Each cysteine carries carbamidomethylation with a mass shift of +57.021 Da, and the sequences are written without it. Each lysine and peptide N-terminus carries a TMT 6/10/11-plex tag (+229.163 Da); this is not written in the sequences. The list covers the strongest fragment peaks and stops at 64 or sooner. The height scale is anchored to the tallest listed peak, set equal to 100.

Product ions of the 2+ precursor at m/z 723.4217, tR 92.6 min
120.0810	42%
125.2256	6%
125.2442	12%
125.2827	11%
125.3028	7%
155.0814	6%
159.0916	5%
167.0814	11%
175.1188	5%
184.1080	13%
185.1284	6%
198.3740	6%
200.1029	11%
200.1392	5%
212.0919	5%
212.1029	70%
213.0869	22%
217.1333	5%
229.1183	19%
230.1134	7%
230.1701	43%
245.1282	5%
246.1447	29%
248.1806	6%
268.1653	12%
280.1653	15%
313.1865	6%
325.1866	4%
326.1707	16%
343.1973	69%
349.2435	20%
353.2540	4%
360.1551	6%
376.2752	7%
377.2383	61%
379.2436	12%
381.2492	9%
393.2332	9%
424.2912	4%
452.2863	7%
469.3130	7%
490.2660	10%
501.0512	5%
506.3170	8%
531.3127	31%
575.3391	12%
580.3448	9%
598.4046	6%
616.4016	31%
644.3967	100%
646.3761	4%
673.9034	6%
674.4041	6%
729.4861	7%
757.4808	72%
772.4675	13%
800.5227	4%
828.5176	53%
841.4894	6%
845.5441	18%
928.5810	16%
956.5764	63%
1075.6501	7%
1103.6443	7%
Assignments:
F immonium	120.0810
internal PG	155.0814
internal PN-CO	184.1080
internal LA	185.1284
internal AQ	200.1029
internal PN	212.1029
internal FP-CO	217.1333
y2-NH3	229.1183
cleaved tag	230.1701
internal FP	245.1282
y2	246.1447
internal PGI	268.1653
internal LAQ	313.1865
y3-H2O	325.1866
y3-NH3	326.1707
y3	343.1973
a1	349.2435
b1	377.2383
internal PGIL	381.2492
internal PGILA	452.2863
y4	490.2660
b3	531.3127
internal PGILAQ	580.3448
a4	616.4016
b4	644.3967
a5	729.4861
b5	757.4808
a6	800.5227
b6	828.5176
a7	928.5810
b7	956.5764
a8	1075.6501
b8	1103.6443
Potential peptides:
1. FPGILAQFPNI, 99%
Modifications: only the fixed ones | Calculated mass: 1444.8281 Da | Explained intensity: 77% | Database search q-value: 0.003 | Protein: glutathione transferase (LOC115559880, A0A8C5F563) | Taxon: Gadus morhua | Observed mass: 1444.829 Da | Residues whose order the peaks leave open: P2-G3, N10-I11

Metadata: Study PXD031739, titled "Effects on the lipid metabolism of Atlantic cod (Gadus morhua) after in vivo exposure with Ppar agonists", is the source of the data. The specimen is from Gadus morhua. Sample conditions: material: liver. Protease for the digest: trypsin. Instrument used: Q Exactive. Fragmentation used: HCD.